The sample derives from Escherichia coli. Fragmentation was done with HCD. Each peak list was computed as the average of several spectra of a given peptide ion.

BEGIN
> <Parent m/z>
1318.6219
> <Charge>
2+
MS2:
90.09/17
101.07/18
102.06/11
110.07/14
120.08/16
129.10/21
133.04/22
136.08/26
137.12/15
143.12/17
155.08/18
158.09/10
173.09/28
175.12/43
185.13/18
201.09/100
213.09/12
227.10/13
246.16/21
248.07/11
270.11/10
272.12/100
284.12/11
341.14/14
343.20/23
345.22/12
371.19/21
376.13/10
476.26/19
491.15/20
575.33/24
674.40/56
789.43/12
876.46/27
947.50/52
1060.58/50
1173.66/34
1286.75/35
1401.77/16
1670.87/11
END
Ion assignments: 175.12 y1, 246.16 y2, 345.22 y3, 476.26 y4, 575.33 y5, 674.40 y6, 789.43 y7, 876.46 y8, 947.50 y9, 1060.58 y10, 1173.66 y11, 1286.75 y12, 1401.77 y13, 201.09 b2, 272.12 b3, 371.19 b4, 158.09 y1-NH3, 173.09 a2, 343.20 a4, 185.13 int(LA), 248.07 int(C(cam)S), 376.13 int(C(cam)SQ), 491.15 int(C(cam)SQD), 101.07 immonium Q, 102.06 immonium E, 133.04 immonium C(cam)
Leading candidate: AEAVC(cam)SQDAM(cam)DDIILASDVVMVAR (0.85); or AEAVC(cam)SQDAMD(cam)DIILASDVVMVAR (0.05); or AEAVC(cam)SQD(cam)AMDDIILASDVVMVAR (0.05)
The fragments leave the site open.
PTMs: carbamidomethylation on C5 and carbamidomethylation on M10
Chemical formula: C108H182N30O40S3
Calculated monoisotopic mass: 2635.2292 Da
Cleavages seen: 16 of 23